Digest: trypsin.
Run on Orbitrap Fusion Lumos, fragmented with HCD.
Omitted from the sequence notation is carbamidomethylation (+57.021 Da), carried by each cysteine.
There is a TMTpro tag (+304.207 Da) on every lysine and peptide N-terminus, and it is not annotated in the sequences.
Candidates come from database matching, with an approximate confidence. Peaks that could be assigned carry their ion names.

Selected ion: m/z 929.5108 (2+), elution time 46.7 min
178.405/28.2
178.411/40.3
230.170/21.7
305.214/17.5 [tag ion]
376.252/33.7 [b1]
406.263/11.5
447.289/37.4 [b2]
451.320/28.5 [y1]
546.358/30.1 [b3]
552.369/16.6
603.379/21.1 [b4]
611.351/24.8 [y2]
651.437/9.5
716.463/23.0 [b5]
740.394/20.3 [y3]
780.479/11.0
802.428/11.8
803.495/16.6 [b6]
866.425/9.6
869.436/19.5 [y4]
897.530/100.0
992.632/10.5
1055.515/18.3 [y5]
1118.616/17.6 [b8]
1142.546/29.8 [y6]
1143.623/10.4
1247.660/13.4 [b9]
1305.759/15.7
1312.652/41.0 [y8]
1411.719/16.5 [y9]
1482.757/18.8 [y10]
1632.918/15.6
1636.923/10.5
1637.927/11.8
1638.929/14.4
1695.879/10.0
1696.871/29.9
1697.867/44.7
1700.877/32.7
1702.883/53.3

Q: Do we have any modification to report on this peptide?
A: No, nothing to report.

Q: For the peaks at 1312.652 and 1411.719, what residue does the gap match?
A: The separation is 99.067, consistent with valine (V) at residue mass 99.068.

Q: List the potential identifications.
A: AAVGLSWEECK
Posterior probability: 90%